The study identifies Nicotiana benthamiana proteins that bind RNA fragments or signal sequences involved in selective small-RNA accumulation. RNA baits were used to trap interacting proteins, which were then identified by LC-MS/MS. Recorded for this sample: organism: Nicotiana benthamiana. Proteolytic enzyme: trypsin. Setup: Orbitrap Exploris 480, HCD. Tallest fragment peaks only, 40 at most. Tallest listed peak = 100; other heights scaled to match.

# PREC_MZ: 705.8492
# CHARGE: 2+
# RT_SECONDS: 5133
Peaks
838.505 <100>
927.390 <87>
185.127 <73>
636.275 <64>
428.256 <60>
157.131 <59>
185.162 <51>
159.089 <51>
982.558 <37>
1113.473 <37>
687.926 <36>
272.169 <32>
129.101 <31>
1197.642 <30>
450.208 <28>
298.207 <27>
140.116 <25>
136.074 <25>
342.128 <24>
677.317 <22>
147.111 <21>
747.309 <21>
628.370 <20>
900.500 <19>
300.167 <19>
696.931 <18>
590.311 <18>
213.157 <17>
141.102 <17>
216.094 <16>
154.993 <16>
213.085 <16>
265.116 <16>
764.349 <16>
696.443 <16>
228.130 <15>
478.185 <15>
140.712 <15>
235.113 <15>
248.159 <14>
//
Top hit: ALLWYQGESDTK
ID confidence: very high, 99%
Elemental formula: C64H95N15O21
Error: +0.8 ppm
Matched intensity: 46%
Backbone bonds with an ion: 8 of 11
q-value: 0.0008
Precursor neutral mass: 1409.684 Da
Order not shown by the fragments: A1-L2, G7-E8, S9-D10
Ions assigned:
ion	m/z
y1	147.111
y2	248.159
y4	450.208
y6	636.275
y7	764.349
y8	927.390
y9	1113.473
b2	185.127
b3	298.207
y1-H2O	129.101
y7-NH3	747.309
a2	157.131
internal YQGE	478.185
Imm-Y	136.074
Imm-W	159.089
Apparently also in the isolation window: VLNTGSPITVPVGR (2+), giving b2 213.157, y4 428.256, y6 628.370, y8 838.505, y10 982.558, y12 1197.642